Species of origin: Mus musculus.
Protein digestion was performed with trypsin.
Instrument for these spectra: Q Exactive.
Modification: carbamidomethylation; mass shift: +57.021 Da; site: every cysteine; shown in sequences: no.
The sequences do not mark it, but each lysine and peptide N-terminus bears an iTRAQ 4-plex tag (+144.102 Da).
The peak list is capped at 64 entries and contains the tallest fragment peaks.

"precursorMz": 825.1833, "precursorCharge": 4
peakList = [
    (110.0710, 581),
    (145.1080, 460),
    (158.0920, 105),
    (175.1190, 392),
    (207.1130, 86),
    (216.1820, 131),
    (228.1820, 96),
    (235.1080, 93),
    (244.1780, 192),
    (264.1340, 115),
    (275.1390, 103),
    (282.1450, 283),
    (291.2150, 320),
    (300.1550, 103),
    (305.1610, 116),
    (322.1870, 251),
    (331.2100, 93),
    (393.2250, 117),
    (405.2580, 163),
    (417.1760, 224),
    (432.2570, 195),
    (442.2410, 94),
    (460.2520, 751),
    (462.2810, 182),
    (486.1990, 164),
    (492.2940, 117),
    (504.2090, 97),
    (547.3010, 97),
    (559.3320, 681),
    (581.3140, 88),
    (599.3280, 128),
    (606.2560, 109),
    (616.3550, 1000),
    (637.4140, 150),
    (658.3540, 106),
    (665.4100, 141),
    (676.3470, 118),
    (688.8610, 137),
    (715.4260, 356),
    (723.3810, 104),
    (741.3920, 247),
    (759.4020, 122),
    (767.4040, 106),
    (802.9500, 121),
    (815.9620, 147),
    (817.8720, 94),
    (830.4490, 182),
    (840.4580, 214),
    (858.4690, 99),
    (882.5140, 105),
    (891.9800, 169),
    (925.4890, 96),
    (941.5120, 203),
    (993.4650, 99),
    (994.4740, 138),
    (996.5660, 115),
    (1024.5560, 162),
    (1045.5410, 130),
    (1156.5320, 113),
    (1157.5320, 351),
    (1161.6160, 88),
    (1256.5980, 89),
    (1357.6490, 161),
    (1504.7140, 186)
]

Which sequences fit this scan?
1) VSEPTTVPFDVRPGGVVHSFSQDVGPGNK (confidence 0.99)

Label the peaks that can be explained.
  110.0710 imm. H
  145.1080 tag ion
  207.1130 internal SF-CO
  216.1820 a1
  235.1080 internal SF
  244.1780 b1
  282.1450 internal PTT-H2O
  291.2150 y1
  300.1550 internal PTT
  331.2100 b2
  393.2250 internal GVVH
  405.2580 y2
  432.2570 a3
  442.2410 b3-H2O
  460.2520 b3
  462.2810 y3
  547.3010 internal PGGVVH
  559.3320 y4
  599.3280 y5-NH3
  616.3550 y5
  658.3540 b5
  715.4260 y6
  741.3920 b6-H2O
  759.4020 b6
  830.4490 y7
  840.4580 b7-H2O
  858.4690 b7
  891.9800 b16 2+
  941.5120 b17 2+
  1045.5410 y9

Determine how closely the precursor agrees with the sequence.
Against the calculated m/z of 825.1831, the error is +0.2 ppm.